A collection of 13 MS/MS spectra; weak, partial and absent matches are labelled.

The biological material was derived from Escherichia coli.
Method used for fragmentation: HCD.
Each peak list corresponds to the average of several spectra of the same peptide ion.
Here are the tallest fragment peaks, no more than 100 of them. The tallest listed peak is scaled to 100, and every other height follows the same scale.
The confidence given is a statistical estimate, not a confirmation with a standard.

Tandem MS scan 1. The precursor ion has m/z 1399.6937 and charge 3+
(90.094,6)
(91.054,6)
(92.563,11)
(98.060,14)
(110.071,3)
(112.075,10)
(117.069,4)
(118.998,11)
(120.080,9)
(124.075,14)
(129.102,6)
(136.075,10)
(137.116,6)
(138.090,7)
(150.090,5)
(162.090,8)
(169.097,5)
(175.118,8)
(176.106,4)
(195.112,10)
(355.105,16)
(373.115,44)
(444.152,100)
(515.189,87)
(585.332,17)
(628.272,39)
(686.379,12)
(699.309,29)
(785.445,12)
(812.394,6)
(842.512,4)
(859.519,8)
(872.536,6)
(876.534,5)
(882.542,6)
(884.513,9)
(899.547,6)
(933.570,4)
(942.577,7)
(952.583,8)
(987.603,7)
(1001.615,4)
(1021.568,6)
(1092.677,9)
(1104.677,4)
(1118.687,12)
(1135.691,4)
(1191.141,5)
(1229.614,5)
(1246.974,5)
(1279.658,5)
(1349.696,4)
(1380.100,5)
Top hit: C(pyrocam)TQAALALAELC(cam)YNTLLEEGEKAMLAAEQHVVTPALER
How sure: 90%
Modifications: cyclised carbamidomethylation on C1 and carbamidomethylation on C12
Protein match: Glycerol dehydrogenase (gldA, P0A9S5)
Location: 195-232
Protein's organism: Escherichia coli
Assigned peaks: 110.07 (H immonium) | 136.08 (Y immonium) | 169.10 (int PA) | 175.12 (y1) | 355.11 (b3-18) | 373.12 (b3) | 444.15 (b4) | 515.19 (b5) | 585.33 (y5) | 628.27 (b6) | 686.38 (y6) | 699.31 (b7) | 785.45 (y7) | 812.39 (b8) | 884.51 (y8) | 1021.57 (y9)

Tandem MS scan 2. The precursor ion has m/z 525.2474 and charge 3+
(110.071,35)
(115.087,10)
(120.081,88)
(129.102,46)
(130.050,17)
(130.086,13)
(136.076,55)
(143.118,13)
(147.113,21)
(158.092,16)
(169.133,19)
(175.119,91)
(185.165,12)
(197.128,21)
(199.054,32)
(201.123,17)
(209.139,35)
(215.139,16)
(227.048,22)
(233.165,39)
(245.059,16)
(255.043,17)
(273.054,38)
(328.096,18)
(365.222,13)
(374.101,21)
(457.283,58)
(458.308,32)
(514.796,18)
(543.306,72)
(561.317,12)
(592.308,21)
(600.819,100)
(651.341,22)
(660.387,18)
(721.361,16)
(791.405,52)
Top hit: C(pyrocam)ETN(deam)GDAIRDALVR
How sure: 99%
Modifications: cyclised carbamidomethylation on C1 and deamidation on N4
Protein match: Malonyl CoA-acyl carrier protein transacylase (fabD, P0AAI9)
Location: 236-249
Protein's organism: Escherichia coli
Assigned peaks: 158.09 (y1-17) | 175.12 (y1) | 245.06 (a2) | 255.04 (b2-18) | 273.05 (b2) | 365.22 (y6^2) | 374.10 (b3) | 457.28 (y8^2) | 458.31 (y4) | 514.80 (y9^2) | 543.31 (y10^2) | 592.31 (y11-17^2) | 600.82 (y11^2) | 651.34 (y12^2)

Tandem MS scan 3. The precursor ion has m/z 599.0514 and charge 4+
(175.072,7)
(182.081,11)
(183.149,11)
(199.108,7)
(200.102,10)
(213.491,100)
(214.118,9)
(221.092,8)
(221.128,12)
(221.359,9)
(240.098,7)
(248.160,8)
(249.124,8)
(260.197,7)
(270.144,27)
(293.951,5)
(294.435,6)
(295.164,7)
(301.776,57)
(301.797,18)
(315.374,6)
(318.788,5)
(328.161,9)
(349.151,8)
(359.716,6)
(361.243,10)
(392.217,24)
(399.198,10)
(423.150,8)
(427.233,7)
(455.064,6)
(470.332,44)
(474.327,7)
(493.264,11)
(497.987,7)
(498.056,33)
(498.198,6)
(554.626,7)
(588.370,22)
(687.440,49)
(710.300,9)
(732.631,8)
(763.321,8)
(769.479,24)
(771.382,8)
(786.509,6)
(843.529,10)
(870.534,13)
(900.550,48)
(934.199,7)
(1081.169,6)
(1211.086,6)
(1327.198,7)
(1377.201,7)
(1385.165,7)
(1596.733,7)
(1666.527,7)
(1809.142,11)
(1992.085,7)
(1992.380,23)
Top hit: AQQAMQLMQESNYTDALPLLK
How sure: 90%
Modifications: none
Elemental formula: C103H169N27O34S2
Protein match: Chaperedoxin (cnoX, P77395)
Location: 118-138
Protein's organism: Escherichia coli
Assigned peaks: 200.10 (b2) | 260.20 (y2) | 328.16 (b3) | 399.20 (b4) | 470.33 (y4) | 769.48 (y7) | 771.38 (b7) | 870.53 (y8)

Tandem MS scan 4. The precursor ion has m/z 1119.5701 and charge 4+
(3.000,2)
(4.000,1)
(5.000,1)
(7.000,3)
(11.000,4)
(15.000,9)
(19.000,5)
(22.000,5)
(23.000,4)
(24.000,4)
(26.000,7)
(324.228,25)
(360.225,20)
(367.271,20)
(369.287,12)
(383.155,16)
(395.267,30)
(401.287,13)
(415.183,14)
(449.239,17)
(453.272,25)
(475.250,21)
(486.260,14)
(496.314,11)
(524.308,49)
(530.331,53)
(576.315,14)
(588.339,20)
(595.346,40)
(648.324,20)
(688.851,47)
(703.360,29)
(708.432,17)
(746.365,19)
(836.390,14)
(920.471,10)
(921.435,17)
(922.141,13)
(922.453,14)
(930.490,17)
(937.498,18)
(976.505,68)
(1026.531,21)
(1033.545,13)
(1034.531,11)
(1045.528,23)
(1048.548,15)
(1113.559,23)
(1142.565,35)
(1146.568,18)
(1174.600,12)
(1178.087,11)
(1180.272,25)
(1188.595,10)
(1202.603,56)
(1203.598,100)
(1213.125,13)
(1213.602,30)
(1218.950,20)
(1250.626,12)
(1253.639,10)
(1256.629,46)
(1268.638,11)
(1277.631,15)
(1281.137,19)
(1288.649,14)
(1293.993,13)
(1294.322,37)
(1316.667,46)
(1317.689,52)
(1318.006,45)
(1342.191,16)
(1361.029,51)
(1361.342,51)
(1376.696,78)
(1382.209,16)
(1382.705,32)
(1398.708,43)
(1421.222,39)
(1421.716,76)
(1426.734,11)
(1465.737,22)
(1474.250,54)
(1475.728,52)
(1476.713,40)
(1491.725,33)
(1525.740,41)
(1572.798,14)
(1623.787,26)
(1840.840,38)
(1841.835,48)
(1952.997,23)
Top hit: APILEALN(deam)DLGYEKPSPIQAEC(cam)IPHLLN(deam)GRDVLGMAQTGSGK
How sure: 90%
Modifications: deamidation on N8, carbamidomethylation on C22 and deamidation on N28
Elemental formula: C195H316N52O64S2
Protein match: ATP-dependent RNA helicase DeaD (deaD, P0A9P6)
Location: 15-56
Protein's organism: Escherichia coli
Assigned peaks: 324.23 (int PIL) | 367.27 (a4) | 395.27 (b4) | 415.18 (int ALN(deam)D) | 449.24 (y5) | 453.27 (int PILE) | 475.25 (y10^2) | 496.31 (a5) | 524.31 (b5) | 576.32 (int PHLLN(deam)) | 595.35 (b6) | 648.32 (y7) | 688.85 (y14^2) | 708.43 (b7) | 746.37 (y15^2) | 836.39 (y9) | 920.47 (b9-18) | 976.51 (y19^2) | 1033.55 (b10-18) | 1034.53 (b10-17) | 1048.55 (y11) | 1146.57 (y12-17) | 1213.13 (y23^2) | 1253.64 (b12-18) | 1256.63 (y35^3) | 1268.64 (y24-17^2) | 1294.32 (y36^3) | 1318.01 (y37^3) | 1361.03 (y38^3) | 1361.34 (y38^3 iso1) | 1376.70 (y14) | 1382.21 (y26^2) | 1382.71 (b13-18) | 1398.71 (y39^3) | 1465.74 (y28-17^2) | 1474.25 (y28^2) | 1491.73 (y15)

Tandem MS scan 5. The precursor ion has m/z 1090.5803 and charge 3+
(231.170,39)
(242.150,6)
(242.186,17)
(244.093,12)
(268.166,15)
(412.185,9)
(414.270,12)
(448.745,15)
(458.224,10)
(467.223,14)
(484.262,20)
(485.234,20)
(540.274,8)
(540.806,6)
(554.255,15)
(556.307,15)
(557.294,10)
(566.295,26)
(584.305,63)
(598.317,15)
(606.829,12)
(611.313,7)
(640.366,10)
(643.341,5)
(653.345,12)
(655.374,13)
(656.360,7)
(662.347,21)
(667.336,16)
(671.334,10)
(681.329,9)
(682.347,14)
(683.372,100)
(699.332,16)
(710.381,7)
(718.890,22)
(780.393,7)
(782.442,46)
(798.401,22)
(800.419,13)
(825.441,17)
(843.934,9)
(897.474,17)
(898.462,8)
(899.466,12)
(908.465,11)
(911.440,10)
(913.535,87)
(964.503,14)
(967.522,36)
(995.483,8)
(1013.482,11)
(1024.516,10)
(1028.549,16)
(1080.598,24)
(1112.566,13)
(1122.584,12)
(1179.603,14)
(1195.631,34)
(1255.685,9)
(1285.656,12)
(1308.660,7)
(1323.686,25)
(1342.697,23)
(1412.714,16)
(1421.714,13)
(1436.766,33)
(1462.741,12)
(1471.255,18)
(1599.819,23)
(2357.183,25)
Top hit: ATLKPEGQAALDQLYSQLSNLDPKDGSVVVL
How sure: 99%
Modifications: none
Elemental formula: C144H237N37O49
Protein match: Outer membrane protein A (ompA, P0A910)
Location: 228-258
Protein's organism: Escherichia coli
Assigned peaks: 231.17 (y2) | 242.15 (int QL) | 242.19 (int LK) | 244.09 (int DQ) | 268.17 (b3-18) | 412.19 (int PEGQ) | 414.27 (b4) | 448.75 (b9^2) | 484.26 (b10^2) | 485.23 (int PKDGS) | 540.81 (b11^2) | 554.26 (int PEGQAA) | 584.31 (int PKDGSV) | 598.32 (b12^2) | 640.37 (b6) | 653.35 (b13-18^2) | 662.35 (b13^2) | 710.38 (b14-17^2) | 718.89 (b14^2) | 800.42 (b15^2) | 825.44 (b8) | 843.93 (b16^2) | 899.47 (b17-17^2) | 908.47 (y17-18^2) | 913.54 (y9) | 964.50 (b18^2) | 967.52 (b10) | 1028.55 (y10) | 1080.60 (b11) | 1112.57 (b21-18^2) | 1195.63 (b12) | 1255.69 (y12) | 1323.69 (b13) | 1342.70 (y13) | 1412.71 (b27-17^2) | 1436.77 (b14) | 1599.82 (b15) | 2357.18 (b22)

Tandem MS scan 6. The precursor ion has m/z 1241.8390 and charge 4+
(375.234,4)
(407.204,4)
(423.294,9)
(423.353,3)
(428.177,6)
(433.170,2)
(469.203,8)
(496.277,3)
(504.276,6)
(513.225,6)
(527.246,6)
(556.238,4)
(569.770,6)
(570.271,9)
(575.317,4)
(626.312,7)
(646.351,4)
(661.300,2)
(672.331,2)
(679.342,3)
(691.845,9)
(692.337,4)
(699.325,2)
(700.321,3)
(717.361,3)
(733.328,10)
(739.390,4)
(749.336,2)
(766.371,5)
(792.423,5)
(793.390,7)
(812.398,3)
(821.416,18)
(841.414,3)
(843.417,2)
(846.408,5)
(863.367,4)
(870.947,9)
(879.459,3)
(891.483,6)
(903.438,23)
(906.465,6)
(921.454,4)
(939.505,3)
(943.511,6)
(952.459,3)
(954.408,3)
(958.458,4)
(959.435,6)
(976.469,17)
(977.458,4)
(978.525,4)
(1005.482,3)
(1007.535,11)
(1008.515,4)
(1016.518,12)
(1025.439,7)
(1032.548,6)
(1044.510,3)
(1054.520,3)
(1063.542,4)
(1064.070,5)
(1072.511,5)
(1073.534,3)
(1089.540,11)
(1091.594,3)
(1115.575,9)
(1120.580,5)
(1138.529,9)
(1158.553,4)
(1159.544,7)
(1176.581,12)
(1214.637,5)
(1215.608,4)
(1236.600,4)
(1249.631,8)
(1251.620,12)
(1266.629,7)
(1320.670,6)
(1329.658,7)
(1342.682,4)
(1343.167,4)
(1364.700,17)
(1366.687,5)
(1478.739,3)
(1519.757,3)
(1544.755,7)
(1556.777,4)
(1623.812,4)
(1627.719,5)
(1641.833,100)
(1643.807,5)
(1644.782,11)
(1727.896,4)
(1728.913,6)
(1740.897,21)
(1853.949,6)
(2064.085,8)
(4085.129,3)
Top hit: DGVHTAGAMNALLLPSGN(deam)TFIADTYVN(deam)DEPDAEELAEITLM(ox)AAETVR
How sure: 90%
Modifications: deamidation on N18, deamidation on N27 and oxidation on M41
Elemental formula: C213H335N53O79S2
Protein match: NADP-dependent malic enzyme (maeB, P76558)
Location: 575-621
Protein's organism: Escherichia coli
Assigned peaks: 375.23 (y3) | 469.20 (b10-17^2) | 504.28 (y4) | 513.23 (b11^2) | 569.77 (b12^2) | 575.32 (y5) | 626.31 (b13^2) | 646.35 (y6) | 766.37 (b16-17^2) | 793.39 (y7) | 846.41 (y15^2) | 906.47 (y8) | 943.51 (y9-64) | 954.41 (b10) | 976.47 (b20-17^2) | 1007.54 (y9) | 1025.44 (b11) | 1120.58 (y10) | 1138.53 (b12) | 1158.55 (y21-18^2) | 1176.58 (b24-17^2) | 1249.63 (y11) | 1251.62 (b13) | 1266.63 (b25^2) | 1320.67 (y12) | 1364.70 (b14) | 1544.76 (y14-18)

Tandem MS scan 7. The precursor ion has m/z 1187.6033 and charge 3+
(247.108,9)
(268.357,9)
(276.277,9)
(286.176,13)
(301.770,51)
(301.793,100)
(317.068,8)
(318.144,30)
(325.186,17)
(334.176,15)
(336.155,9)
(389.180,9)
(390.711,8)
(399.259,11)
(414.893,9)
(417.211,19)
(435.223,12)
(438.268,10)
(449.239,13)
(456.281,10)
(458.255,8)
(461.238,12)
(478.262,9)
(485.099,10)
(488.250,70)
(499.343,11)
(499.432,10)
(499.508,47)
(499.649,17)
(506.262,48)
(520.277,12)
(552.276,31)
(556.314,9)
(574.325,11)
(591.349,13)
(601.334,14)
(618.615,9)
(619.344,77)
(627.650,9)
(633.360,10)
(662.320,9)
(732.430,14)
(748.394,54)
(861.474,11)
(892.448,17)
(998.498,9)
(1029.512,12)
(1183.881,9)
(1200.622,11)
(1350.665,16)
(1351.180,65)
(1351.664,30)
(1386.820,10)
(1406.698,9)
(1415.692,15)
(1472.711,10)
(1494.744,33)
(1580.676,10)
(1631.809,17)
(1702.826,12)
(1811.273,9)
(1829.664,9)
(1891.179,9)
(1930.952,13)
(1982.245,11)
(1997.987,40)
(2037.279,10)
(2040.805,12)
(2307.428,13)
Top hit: AVYTALLEPGDTVLGMNLAHGGHLTHGSPVNFSGK
How sure: 90%
Modifications: none
Elemental formula: C158H246N44O48S
Protein match: Serine hydroxymethyltransferase (glyA, P0A825)
Location: 104-138
Protein's organism: Escherichia coli
Assigned peaks: 286.18 (int TAL) | 318.14 (int YTA-18) | 334.18 (b3) | 336.16 (int YTA) | 399.26 (int TALL) | 417.21 (b4-18) | 435.22 (b4) | 449.24 (int YTAL) | 478.26 (a5) | 488.25 (b5-18) | 506.26 (b5) | 552.28 (y5) | 591.35 (a6) | 601.33 (b6-18) | 619.34 (b6) | 732.43 (b7) | 748.39 (y7) | 861.47 (b8) | 892.45 (y9) | 1029.51 (y10) | 1350.67 (y27^2) | 1494.74 (y15) | 1702.83 (y17)

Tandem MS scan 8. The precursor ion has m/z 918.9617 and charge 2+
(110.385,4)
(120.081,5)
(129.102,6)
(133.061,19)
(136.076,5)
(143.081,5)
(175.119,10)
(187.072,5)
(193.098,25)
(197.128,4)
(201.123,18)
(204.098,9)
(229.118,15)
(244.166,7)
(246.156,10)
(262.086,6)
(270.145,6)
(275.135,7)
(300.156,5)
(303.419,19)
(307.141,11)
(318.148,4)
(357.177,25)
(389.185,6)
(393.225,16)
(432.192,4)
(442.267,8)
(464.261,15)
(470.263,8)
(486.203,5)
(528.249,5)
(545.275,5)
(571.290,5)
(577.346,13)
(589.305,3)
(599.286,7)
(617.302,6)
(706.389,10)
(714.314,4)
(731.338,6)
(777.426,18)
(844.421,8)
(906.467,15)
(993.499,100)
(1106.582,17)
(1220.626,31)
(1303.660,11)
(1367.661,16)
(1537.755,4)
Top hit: DIAGLM(ox)NISEAELAFAR
How sure: 99%
Modifications: oxidation on M6
Elemental formula: C79H129N21O27S
Assigned peaks: 120.08 (F immonium) | 175.12 (y1) | 201.12 (a2) | 229.12 (b2) | 246.16 (y2) | 262.09 (int M(ox)N) | 300.16 (b3) | 318.15 (int GLM(ox)) | 357.18 (b4) | 389.19 (int AGLM(ox)) | 393.23 (y3) | 432.19 (int GLM(ox)N) | 442.27 (a5) | 464.26 (y4) | 470.26 (b5) | 577.35 (y5) | 589.31 (a6) | 599.29 (b6-18) | 617.30 (b6) | 706.39 (y6) | 714.31 (b7-17) | 731.34 (b7) | 777.43 (y7) | 844.42 (b8) | 906.47 (y8) | 993.50 (y9) | 1106.58 (y10) | 1220.63 (y11) | 1303.66 (y12-64) | 1367.66 (y12) | 1537.76 (y14)

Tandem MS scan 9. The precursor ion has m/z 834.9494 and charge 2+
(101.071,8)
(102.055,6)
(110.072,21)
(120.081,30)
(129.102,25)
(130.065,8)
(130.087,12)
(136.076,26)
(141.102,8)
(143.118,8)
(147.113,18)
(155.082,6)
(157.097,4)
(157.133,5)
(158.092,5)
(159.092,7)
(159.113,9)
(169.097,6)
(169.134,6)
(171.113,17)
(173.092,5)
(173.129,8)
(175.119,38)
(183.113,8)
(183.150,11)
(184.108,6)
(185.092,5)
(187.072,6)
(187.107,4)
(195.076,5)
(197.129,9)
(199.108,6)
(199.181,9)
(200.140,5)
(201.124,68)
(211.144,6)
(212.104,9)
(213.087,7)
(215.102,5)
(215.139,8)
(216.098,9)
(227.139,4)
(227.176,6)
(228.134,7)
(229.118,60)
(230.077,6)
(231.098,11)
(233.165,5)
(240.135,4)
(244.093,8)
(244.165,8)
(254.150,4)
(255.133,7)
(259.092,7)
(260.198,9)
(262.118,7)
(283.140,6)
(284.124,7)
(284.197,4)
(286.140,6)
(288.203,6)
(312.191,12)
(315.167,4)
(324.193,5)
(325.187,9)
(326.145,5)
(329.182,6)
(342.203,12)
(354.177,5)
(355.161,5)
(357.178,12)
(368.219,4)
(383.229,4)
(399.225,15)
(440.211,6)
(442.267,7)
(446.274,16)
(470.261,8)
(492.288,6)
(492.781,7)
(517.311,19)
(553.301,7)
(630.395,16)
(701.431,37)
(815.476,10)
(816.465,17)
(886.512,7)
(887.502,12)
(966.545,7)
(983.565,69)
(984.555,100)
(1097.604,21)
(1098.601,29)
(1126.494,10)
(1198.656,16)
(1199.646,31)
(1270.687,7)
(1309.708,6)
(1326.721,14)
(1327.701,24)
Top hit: DLLGATNPAN(deam)ALAGTLR
How sure: 75%
Next best: DLLGATN(deam)PANALAGTLR 20%
Protein match: Nucleoside diphosphate kinase (ndk, P0A763)
Location: 88-104
Protein's organism: Escherichia coli
Assigned peaks under the best match: 141.10 (int PA-28) | 143.12 (int LG-28) | 155.08 (int AT-18) | 158.09 (y1-17) | 169.10 (int PA) | 171.11 (int LG) | 173.09 (int AT) | 175.12 (y1) | 184.11 (int NP-28) | 187.07 (int AN(deam)) | 197.13 (int TL-18) | 199.18 (int LL-28) | 201.12 (a2) | 212.10 (int NP) | 215.14 (int TL) | 216.10 (int TN) | 227.18 (int LL) | 229.12 (b2) | 283.14 (int NPA) | 284.12 (int PAN(deam)) | 284.20 (int LLG) | 288.20 (y2) | 324.19 (b3-18) | 342.20 (b3) | 355.16 (int PAN(deam)A) | 399.23 (b4) | 442.27 (a5) | 446.27 (y4) | 470.26 (b5) | 492.78 (y10^2) | 517.31 (y5) | 553.30 (b6-18) | 630.40 (y6) | 701.43 (y7) | 816.47 (y8) | 887.50 (y9) | 966.55 (y10-18) | 984.56 (y10) | 1098.60 (y11) | 1199.65 (y12) | 1270.69 (y13) | 1309.71 (y14-18) | 1327.70 (y14)

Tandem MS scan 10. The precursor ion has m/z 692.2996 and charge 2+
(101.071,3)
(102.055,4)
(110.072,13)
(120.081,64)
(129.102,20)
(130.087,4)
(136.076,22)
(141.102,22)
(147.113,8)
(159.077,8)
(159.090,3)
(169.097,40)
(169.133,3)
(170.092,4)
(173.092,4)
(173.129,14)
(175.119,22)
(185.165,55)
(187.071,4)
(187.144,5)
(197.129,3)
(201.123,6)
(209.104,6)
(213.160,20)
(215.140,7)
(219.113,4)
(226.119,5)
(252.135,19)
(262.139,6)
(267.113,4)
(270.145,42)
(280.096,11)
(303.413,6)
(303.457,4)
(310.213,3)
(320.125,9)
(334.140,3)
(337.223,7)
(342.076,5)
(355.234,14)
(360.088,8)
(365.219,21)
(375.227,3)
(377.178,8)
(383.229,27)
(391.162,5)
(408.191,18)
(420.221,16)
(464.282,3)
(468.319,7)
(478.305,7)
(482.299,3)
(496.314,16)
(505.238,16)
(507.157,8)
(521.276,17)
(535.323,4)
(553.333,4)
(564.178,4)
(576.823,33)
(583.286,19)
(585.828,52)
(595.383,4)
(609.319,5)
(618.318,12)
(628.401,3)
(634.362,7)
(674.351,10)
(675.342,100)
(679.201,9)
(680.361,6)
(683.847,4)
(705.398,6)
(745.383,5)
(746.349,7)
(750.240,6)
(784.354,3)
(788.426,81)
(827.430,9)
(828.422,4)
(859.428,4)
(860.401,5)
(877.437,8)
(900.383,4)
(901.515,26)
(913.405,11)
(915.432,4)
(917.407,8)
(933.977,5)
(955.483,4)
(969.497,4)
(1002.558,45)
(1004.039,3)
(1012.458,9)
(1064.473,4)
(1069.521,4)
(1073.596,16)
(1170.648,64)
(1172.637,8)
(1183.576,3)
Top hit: C(pyrocam)SEFGDAIIKNM(ox)
How sure: 90%
Modifications: cyclised carbamidomethylation on C1 and oxidation on M12
Assigned peaks: 102.06 (E immonium) | 120.08 (F immonium) | 280.10 (y2) | 342.08 (b3-18) | 360.09 (b3) | 391.16 (y3-17) | 408.19 (y3) | 507.16 (b4) | 521.28 (y4) | 564.18 (b5) | 634.36 (y5) | 679.20 (b6) | 705.40 (y6) | 750.24 (b7) | 859.43 (y8-18) | 877.44 (y8)

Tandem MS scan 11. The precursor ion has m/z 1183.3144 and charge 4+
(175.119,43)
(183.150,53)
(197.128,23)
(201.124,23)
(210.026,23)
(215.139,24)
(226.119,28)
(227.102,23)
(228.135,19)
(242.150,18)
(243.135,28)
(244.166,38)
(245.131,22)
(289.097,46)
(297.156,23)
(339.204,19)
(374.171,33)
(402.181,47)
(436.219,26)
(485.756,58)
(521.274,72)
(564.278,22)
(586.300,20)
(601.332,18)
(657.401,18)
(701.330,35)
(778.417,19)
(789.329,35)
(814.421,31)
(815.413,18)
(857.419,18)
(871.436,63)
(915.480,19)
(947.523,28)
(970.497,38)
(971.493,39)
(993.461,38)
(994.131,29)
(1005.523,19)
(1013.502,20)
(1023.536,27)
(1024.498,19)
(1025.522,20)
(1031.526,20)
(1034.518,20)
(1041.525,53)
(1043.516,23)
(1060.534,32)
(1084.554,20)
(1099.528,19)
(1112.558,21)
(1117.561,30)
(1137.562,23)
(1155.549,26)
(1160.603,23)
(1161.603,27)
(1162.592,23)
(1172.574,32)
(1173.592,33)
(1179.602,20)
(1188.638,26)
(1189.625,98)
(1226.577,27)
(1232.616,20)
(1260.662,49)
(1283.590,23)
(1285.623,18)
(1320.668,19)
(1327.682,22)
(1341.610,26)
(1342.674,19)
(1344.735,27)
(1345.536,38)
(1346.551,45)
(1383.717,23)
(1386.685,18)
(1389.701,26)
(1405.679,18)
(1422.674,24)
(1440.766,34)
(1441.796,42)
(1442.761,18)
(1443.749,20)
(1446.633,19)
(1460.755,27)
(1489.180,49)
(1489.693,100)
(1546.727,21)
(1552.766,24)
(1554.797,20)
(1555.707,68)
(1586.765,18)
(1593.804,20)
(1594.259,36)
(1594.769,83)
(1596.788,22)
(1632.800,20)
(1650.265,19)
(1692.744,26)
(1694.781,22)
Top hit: C(cam)QLLADLGVAMLEQPLPAQDDAALEN(deam)FIHPLPIC(cam)ADESC(cam)HTR
How sure: 98%
Modifications: carbamidomethylation on C1, deamidation on N26, carbamidomethylation on C34 and carbamidomethylation on C39
Elemental formula: C203H321N55O67S4
Protein match: L-Ala-D/L-Glu epimerase (ycjG, P51981)
Location: 190-231
Protein's organism: Escherichia coli
Assigned peaks: 175.12 (y1) | 228.14 (int GVA) | 289.10 (b2) | 297.16 (int PAQ) | 339.20 (int QPL) | 374.17 (a3) | 402.18 (b3) | 586.30 (b5) | 701.33 (b6) | 789.33 (y6) | 814.42 (b7) | 815.41 (b7 iso1) | 871.44 (b8) | 970.50 (b9) | 971.49 (b9 iso1) | 993.46 (y26^3) | 1023.54 (b10-18) | 1024.50 (b10-17) | 1041.53 (b10) | 1155.55 (y19^2) | 1172.57 (b11) | 1173.59 (b11 iso1) | 1226.58 (y21^2) | 1285.62 (b12) | 1341.61 (y23^2) | 1345.54 (y11) | 1346.55 (y11 iso1) | 1405.68 (y24^2) | 1443.75 (y39^3) | 1489.69 (y26^2) | 1555.71 (y13) | 1594.77 (y28^2) | 1650.27 (y29-17^2) | 1692.74 (y14)

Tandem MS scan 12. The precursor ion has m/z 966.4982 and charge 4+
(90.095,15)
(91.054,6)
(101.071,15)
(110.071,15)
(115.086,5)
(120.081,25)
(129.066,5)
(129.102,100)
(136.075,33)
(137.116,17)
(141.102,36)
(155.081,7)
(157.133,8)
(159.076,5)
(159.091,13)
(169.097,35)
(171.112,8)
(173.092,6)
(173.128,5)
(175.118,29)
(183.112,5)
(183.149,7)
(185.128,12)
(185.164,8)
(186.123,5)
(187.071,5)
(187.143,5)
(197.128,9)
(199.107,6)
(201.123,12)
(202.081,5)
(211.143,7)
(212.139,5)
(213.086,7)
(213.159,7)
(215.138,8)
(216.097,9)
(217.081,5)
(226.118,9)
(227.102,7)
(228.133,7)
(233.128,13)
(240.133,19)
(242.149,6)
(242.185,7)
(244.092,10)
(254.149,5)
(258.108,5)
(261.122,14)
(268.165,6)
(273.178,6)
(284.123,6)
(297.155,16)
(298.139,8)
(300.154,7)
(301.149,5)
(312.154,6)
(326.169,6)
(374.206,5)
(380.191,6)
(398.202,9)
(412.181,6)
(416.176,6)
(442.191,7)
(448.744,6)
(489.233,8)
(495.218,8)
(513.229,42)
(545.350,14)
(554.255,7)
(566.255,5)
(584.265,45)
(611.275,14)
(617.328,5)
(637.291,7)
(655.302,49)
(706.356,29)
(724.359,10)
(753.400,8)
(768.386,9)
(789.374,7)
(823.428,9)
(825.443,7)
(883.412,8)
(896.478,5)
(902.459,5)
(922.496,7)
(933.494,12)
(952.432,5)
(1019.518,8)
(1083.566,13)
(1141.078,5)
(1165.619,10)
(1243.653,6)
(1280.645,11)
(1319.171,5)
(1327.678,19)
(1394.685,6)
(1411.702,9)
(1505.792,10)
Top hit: ATLKPEGQAALDQLYSQLSN(deam)LDPKDGSVVVLGYTDR
How sure: 90%
Modifications: deamidation on N20
Elemental formula: C169H272N44O59
Protein match: Outer membrane protein A (ompA, P0A910)
Location: 228-263
Protein's organism: Escherichia coli
Assigned peaks: 101.07 (Q immonium) | 136.08 (Y immonium) | 155.08 (b2-18) | 173.09 (b2) | 175.12 (y1) | 268.17 (b3-18) | 448.74 (b9^2) | 554.26 (y4) | 611.28 (y5) | 706.36 (y6-18) | 724.36 (y6) | 753.40 (y14^2) | 823.43 (y7) | 825.44 (b8) | 896.48 (b9) | 922.50 (y8) | 1165.62 (y11) | 1280.65 (y12) | 1505.79 (y14)

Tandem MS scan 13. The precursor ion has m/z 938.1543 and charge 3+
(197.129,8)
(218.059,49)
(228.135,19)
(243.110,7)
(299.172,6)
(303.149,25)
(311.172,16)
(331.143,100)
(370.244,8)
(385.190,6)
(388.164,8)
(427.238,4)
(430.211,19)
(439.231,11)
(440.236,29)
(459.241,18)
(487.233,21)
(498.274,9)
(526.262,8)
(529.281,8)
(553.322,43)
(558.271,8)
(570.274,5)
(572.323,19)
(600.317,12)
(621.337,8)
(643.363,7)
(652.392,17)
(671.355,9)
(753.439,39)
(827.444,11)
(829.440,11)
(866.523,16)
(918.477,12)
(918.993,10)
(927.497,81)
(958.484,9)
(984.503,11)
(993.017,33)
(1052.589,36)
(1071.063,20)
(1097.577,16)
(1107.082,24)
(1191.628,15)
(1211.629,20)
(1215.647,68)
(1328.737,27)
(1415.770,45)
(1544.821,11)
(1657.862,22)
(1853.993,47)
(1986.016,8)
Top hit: C(cam)GIVGIAGVMPVN(deam)QSIYDALTVLQHR
How sure: 98%
Modifications: carbamidomethylation on C1 and deamidation on N13
Elemental formula: C123H202N34O37S2
Protein match: Amidophosphoribosyltransferase (purF, P0AG16)
Location: 2-27
Protein's organism: Escherichia coli
Assigned peaks: 197.13 (int PV) | 218.06 (b2) | 228.14 (int AGV) | 299.17 (int GIAG) | 303.15 (a3) | 331.14 (b3) | 385.19 (int GVMP) | 427.24 (int VMPV) | 430.21 (b4) | 440.24 (y3) | 459.24 (a5) | 487.23 (b5) | 553.32 (y4) | 572.32 (a6) | 600.32 (b6) | 643.36 (a7) | 652.39 (y5) | 671.36 (b7) | 753.44 (y6) | 827.44 (b9) | 866.52 (y7) | 918.99 (y16-18^2) | 958.48 (b10) | 984.50 (y17-18^2) | 1052.59 (y9) | 1107.08 (y20^2) | 1215.65 (y10) | 1328.74 (y11) | 1415.77 (y12) | 1986.02 (y17)